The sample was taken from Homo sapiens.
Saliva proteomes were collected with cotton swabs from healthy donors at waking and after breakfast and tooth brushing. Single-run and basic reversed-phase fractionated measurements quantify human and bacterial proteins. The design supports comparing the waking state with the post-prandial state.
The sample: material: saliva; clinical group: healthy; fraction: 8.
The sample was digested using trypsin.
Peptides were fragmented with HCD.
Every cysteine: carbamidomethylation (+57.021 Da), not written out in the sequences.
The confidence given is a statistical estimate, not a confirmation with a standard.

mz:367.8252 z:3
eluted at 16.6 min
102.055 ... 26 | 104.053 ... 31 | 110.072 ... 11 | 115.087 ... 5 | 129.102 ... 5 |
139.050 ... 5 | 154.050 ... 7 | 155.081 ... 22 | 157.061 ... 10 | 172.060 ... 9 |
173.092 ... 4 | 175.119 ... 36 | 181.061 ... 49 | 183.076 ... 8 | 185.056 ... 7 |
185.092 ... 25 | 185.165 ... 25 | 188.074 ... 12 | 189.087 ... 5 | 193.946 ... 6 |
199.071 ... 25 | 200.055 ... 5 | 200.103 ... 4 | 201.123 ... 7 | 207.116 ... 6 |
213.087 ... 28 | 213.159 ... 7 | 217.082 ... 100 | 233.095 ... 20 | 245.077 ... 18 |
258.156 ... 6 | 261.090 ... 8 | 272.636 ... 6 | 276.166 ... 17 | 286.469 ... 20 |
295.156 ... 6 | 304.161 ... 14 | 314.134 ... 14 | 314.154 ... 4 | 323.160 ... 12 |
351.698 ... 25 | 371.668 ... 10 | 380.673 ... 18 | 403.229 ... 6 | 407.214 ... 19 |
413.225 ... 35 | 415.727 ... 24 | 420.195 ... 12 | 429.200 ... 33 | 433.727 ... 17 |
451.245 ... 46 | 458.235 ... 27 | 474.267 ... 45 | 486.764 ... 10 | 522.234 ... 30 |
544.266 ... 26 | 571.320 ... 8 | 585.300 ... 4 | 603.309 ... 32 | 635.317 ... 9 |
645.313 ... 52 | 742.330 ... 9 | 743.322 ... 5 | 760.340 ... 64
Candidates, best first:
#1 DEPDTMHTR	0.99
Chemical formula: C43H68N14O18S
Calculated mass: 1100.4557 Da
Precursor error: -1.7 ppm
Share of listed intensity explained: 53%
Bonds covered: 7 of 8
Order not shown by the fragments: D1-E2
Assignments: {"E immonium": 102.06, "M immonium": 104.05, "H immonium": 110.07, "y1": 175.12, "int. PD-CO": 185.09, "y3++": 207.12, "int. PD": 213.09, "a2": 217.08, "int. TM": 233.10, "b2": 245.08, "y2-H2O": 258.16, "y4++": 272.64, "y2": 276.17, "y7+++": 286.47, "a3": 314.13, "y5-H2O++": 314.15, "y5++": 323.16, "y6-H2O++": 371.67, "y6++": 380.67, "y3": 413.23, "y7-H2O++": 420.20, "y7++": 429.20, "y4": 544.27, "y5": 645.31, "y6-H2O": 742.33, "y6": 760.34}